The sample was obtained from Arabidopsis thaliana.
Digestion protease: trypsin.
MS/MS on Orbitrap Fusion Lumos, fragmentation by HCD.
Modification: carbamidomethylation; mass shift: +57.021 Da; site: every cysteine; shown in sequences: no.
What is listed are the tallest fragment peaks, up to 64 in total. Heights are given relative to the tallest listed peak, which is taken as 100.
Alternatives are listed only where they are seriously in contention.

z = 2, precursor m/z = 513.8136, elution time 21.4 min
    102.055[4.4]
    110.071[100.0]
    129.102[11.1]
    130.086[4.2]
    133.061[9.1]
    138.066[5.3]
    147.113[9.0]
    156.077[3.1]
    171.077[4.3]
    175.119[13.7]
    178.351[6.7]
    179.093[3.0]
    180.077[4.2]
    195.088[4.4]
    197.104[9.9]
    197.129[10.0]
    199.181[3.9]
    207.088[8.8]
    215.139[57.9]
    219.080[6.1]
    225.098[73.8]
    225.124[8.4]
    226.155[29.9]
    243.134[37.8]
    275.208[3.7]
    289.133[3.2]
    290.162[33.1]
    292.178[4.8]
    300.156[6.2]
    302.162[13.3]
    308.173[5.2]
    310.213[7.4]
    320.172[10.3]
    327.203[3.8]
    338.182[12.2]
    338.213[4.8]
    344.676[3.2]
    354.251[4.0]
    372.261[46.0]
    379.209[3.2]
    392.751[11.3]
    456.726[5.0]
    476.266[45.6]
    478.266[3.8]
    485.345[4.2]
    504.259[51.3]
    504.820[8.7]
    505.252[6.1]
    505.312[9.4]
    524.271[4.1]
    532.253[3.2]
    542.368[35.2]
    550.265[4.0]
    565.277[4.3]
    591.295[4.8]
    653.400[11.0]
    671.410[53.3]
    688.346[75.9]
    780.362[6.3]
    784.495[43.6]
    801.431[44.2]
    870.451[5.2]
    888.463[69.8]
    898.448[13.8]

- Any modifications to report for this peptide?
  Nope.

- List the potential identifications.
  ELIEGLPKK [confident, 99%]

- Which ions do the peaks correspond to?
  147.113 -> y1, 275.208 -> y2, 372.261 -> y3, 485.345 -> y4, 542.368 -> y5, 671.410 -> y6, 784.495 -> y7, 392.751 -> y7^2, 243.134 -> b2, 129.102 -> y1-H2O, 130.086 -> y1-NH3, 354.251 -> y3-H2O, 653.400 -> y6-H2O, 327.203 -> y6-H2O^2, 225.124 -> b2-H2O, 524.271 -> b5-H2O, 102.055 -> a1, 215.139 -> a2, 300.156 -> IEG internal
Likely co-fragmented peptide: HSLPDGLMR, 2+, precursor 513.26. Ions: 175.119 -> y1, 225.098 -> b2, 338.182 -> b3, 476.266 -> y4, 550.265 -> b5, 591.295 -> y5, 688.346 -> y6, 801.431 -> y7, 888.463 -> y8